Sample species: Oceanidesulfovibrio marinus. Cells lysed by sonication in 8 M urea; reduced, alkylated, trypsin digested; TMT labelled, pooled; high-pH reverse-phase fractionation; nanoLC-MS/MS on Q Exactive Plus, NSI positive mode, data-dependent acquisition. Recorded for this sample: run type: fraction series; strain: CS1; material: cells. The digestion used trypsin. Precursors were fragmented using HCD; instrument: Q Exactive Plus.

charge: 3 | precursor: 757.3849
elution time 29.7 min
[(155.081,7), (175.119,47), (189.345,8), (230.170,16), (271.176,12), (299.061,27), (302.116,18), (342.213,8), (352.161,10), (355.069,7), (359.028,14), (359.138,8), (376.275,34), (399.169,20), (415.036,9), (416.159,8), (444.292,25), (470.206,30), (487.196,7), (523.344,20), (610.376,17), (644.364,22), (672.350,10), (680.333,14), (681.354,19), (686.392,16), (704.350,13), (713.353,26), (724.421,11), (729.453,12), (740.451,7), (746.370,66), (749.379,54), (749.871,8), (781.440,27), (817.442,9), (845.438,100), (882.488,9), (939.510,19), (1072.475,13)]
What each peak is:
- y1 +K[TMT6plex], 376.275
- y2 +F, 523.344
- y3 +S, 610.376
- y4 +N, 724.421
- y5 +G, 781.440
- y6 +T, 882.488
- y7 +G, 939.510
- y13++, 713.353
- b5, 746.370
- b6 +V, 845.438
- y13-CH4SO++, 681.354
- y13-H2O++, 704.350
- a6, 817.442
- internal PG, 155.081
- internal PGM[Oxidation], 302.116
- internal PGM[Oxidation]G, 359.138
- internal PGM[Oxidation]GG, 416.159
- internal PGM[Oxidation]GGA, 487.196
- whole tag, 230.170
Peptide candidates:
1) [TMT6plex]-VC[Carbamidomethyl]AGEVPGM[Oxidation]GGAGTGNSFK[TMT6plex] (confidence 99%)
Modifications: a TMT 6/10/11-plex tag on the N-terminus, carbamidomethylation on C2, oxidation on M9 and a TMT 6/10/11-plex tag on K19; Calculated mass: 2269.1237 Da; Mass error: +4.0 ppm; Share of listed intensity explained: 54%; Backbone bonds with an ion: 9 of 18; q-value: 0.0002; Neutral mass: 2269.133 Da; Stretches of unproven order: V1-E5, P7-A12